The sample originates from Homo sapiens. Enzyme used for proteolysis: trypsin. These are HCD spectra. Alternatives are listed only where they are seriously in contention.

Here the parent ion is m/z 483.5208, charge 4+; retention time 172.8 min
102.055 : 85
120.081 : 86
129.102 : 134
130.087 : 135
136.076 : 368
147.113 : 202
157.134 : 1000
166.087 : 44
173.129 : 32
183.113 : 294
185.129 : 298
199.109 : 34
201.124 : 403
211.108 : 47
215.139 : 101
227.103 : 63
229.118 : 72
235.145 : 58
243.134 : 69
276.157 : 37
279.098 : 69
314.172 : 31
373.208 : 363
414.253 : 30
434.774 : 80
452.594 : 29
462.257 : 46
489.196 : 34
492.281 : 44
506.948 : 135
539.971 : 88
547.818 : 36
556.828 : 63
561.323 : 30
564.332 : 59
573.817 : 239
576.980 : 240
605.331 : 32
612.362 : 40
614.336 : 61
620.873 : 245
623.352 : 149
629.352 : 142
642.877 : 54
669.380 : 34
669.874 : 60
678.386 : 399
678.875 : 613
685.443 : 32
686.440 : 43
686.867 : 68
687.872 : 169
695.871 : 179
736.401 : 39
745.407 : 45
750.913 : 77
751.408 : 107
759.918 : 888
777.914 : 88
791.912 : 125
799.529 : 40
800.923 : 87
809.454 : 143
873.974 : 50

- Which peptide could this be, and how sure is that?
  ALEVYDLIRTIRDPEK
ID confidence: 0.99

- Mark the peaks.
  157.134  a2
759.918  y12++
201.124  internal EV-CO
678.386  y11++
136.076  immonium Y
373.208  y3
185.129  b2
620.873  y10++
147.113  y1
809.454  y13++
130.087  y1-NH3
506.948  y12+++
129.102  y1-H2O
751.408  y12-NH3++
215.139  internal TI
539.971  y13+++
102.055  immonium E
750.913  y12-H2O++
229.118  internal EV
243.134  internal LE
279.098  internal YD
227.103  internal PE
669.874  y11-NH3++
564.332  y9++
873.974  y14++
211.108  internal EV-H2O
612.362  y10-NH3++
276.157  y2
669.380  y11-H2O++
199.109  internal PE-CO
314.172  b3
414.253  y10+++
452.594  y11+++

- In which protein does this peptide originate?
  Cytosolic iron-sulfur assembly component 2A (CIAO2A, Q9H5X1), residues 37 to 52.

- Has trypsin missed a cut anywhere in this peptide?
  2, after R9 and R12.

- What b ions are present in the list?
  b2 and b3.